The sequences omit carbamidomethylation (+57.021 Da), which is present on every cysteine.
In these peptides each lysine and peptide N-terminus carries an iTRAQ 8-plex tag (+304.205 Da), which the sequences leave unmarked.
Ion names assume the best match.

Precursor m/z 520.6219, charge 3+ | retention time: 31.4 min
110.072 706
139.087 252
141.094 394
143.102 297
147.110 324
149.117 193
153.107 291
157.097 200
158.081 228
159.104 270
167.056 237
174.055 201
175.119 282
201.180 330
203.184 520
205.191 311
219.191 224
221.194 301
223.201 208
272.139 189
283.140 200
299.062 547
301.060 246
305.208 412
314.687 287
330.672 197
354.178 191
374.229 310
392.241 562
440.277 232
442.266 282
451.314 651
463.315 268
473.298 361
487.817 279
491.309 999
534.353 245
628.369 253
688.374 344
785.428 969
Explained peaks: 175.119: y1 +R, 688.374: y7, 785.428: y8 +P, 392.241: b1 +S, 491.309: b2 +V, 628.369: b3 +H, 314.687: b3 2+, 473.298: b2-H2O, 463.315: a2, 283.140: internal PGQ, 354.178: internal PGQA, 110.072: Imm-H
Top hit: SVHFPGQAVGTR, near certain
PTMs: only the fixed ones | Chemical formula: C62[13C]7H110N21[15N]O19 | Theoretical neutral mass: 1558.8523 Da | Error: -5.4 ppm | Bonds covered: 6 of 11 | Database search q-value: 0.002 | Precursor neutral mass: 1558.844 Da | Order not shown by the fragments: G6-T11

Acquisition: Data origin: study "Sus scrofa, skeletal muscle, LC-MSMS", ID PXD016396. Taxon: Sus scrofa domesticus. Recorded for this sample: run type: fraction series; strain: Duroc x Landrace x Large White crossbred; material: longissimus dorsi skeletal muscle; multiplexed diets: control (1.31% lysine), lysine deficiency (0.83% lysine), lysine rescue, pooled reference; fraction: 8. Protease for the digest: trypsin. Instrument: Orbitrap Fusion (fragmentation by HCD).